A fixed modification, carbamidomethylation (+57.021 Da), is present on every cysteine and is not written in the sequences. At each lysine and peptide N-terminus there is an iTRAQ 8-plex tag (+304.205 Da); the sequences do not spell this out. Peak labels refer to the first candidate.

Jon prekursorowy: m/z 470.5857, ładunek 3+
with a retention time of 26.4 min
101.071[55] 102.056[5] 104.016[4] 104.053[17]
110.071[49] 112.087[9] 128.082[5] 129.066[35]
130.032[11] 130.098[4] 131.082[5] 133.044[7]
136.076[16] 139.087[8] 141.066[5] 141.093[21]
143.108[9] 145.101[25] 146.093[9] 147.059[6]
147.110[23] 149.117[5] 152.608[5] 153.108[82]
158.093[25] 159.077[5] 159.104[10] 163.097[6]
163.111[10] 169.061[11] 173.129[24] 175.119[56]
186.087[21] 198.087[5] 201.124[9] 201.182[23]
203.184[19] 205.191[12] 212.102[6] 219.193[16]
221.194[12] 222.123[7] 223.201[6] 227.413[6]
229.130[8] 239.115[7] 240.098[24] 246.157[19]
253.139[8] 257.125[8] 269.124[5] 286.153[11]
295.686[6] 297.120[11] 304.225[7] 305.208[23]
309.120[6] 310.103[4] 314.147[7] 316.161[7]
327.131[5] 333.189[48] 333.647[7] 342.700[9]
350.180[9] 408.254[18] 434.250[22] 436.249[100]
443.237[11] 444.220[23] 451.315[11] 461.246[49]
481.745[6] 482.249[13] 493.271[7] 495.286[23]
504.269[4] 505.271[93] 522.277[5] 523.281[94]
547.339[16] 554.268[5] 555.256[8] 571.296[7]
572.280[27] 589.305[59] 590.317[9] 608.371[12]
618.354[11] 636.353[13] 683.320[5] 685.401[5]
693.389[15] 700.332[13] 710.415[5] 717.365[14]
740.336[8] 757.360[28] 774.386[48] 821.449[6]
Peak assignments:
| m/z | ion |
|---|---|
| 175.12 | y1 |
| 246.16 | y2 |
| 333.19 | y3 |
| 461.25 | y4 |
| 589.31 | y5 |
| 717.37 | y6 |
| 774.39 | y7 |
| 436.25 | b1 |
| 523.28 | b2 |
| 693.39 | b4 |
| 821.45 | b5 |
| 158.09 | y1-NH3 |
| 229.13 | y2-NH3 |
| 316.16 | y3-NH3 |
| 443.24 | y4-H2O |
| 444.22 | y4-NH3 |
| 222.12 | y4-H2O 2+ |
| 571.30 | y5-H2O |
| 572.28 | y5-NH3 |
| 286.15 | y5-H2O 2+ |
| 700.33 | y6-NH3 |
| 350.18 | y6-H2O 2+ |
| 757.36 | y7-NH3 |
| 505.27 | b2-H2O |
| 618.35 | b3-H2O |
| 408.25 | a1 |
| 495.29 | a2 |
| 608.37 | a3 |
| 131.08 | int SA-CO |
| 141.07 | int SA-H2O |
| 159.08 | int SA |
| 173.13 | int SL-CO |
| 186.09 | int GQ |
| 201.12 | int SL |
| 257.13 | int QQ |
| 314.15 | int GQQ |
| 101.07 | imm Q |
| 104.05 | imm M |
| 112.09 | imm R-NH3 |
Sequence: MSLGQQQSAR (confidence 99%)
Formula: C50[13C]7H100N19[15N]O19S; Explained intensity: 58%; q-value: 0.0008; Precursor neutral mass: 1408.735 Da

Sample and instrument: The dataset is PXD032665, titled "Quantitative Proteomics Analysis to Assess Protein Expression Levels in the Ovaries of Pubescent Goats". Source organism: Capra hircus. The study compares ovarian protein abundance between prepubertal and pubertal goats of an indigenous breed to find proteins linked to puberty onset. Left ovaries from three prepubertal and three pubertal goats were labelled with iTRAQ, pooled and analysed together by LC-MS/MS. Ovarian proteins extracted, trypsin digested, iTRAQ labelled and pooled; Easy-nLC 1200 C18 nano-LC (60 min gradient) coupled to Orbitrap Exploris 480, nano-ESI positive, data-dependent acquisition with HCD. Recorded for this sample: strain: Anhui white goat; material: ovary; itraq mix: prepubertal and pubertal ovaries. Cleavage enzyme: trypsin.